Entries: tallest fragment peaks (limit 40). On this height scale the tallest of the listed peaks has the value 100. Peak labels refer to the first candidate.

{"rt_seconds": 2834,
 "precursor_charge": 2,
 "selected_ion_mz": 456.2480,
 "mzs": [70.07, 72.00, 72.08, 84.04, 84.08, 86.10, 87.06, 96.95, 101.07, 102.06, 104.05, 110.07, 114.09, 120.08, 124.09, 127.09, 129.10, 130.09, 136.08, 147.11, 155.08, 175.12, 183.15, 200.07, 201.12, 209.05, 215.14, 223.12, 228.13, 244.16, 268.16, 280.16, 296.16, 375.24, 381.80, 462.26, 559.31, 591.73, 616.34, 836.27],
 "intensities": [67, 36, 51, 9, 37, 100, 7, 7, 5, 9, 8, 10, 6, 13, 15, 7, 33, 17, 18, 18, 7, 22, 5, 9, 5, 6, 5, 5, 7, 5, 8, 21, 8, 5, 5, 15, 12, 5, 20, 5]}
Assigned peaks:
| m/z | ion |
|---|---|
| 70.07 | immonium P |
| 84.04 | a1 |
| 86.10 | immonium L/I |
| 101.07 | immonium Q |
| 155.08 | a2 |
| 175.12 | y1 |
| 201.12 | internal-SL |
| 268.16 | a3 |
| 280.16 | y5^2 |
| 296.16 | b3 |
| 375.24 | y3 |
| 462.26 | y4 |
| 559.31 | y5 |
| 616.34 | y6 |
Proposed sequence: [Gln->pyro-Glu]-QALGPSSLR
ID confidence: confident, 99%
Other possibilities: n/a
Calculated mass: 910.4872 Da | Matched intensity: 47% | Bond coverage: 5 of 8 | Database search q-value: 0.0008 | Protein's organism: Nitrospira moscoviensis | Observed mass: 910.481 Da

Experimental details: The sample comes from Nitrospira moscoviensis. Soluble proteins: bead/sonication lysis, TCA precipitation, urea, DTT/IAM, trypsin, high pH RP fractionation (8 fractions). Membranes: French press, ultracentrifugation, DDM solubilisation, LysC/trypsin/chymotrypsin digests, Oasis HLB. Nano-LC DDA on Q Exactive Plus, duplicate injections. Conditions of this sample: run type: fraction series; strain: M-1; genome: NZ_CP011801.1; material: cells; medium: NOB mineral salts medium with nitrite; setting: membrane bioreactor, steady state; extract: soluble protein fraction, high pH reversed-phase fractionated; fraction: high pH fraction 3. The digestion used trypsin.